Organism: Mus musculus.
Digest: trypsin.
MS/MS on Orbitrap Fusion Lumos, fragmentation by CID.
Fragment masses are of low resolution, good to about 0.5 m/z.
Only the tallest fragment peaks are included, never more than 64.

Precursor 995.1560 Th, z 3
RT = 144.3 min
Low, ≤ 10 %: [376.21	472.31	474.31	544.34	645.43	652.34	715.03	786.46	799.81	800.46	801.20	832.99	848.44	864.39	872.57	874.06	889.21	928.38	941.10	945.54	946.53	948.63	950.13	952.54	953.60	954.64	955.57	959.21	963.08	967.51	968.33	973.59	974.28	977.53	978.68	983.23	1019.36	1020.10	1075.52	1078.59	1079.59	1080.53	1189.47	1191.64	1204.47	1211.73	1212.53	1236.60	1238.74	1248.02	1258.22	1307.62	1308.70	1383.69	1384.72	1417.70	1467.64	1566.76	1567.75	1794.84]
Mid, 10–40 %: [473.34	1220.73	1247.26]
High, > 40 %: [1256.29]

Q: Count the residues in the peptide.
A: It contains 23 residues.

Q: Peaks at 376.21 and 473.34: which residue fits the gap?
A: The residue mass of proline (P) is 97.05, which matches the gap of 97.13.

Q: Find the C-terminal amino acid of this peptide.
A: Lysine (K).

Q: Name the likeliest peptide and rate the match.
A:
1. [+229.1629]-TGYTPDITGTAC[+57.0215]VDLNEC[+57.0215]NQAPK[+229.1629] (confidence 99%)

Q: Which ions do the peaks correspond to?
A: 376.21 y1, 473.34 y2, 474.31 y2 13C, 544.34 y3, 652.34 b4, 786.46 y5, 864.39 b6, 946.53 y6, 977.53 b7, 978.68 b7 13C, 1075.52 y7, 1078.59 b8, 1079.59 b8 13C, 1189.47 y8, 1211.73 b20-H2O 2+, 1220.73 b20 2+, 1236.60 b10, 1247.26 b21-H2O 2+, 1256.29 b21 2+, 1307.62 b11, 1308.70 b11 13C, 1417.70 y10, 1467.64 b12, 1566.76 b13, 1567.75 b13 13C, 1794.84 b15

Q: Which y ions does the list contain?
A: y1, y2, y3, y5, y6, y7, y8 and y10.

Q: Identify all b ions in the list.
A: b4, b6, b7, b8, b10, b11, b12, b13, b15, b20 and b21.

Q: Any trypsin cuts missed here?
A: No site was missed.

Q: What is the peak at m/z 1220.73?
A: m/z 1220.73, ion b20 2+, the first 20 residues (TGYTPDITGTACVDLNECNQ), charge 2+.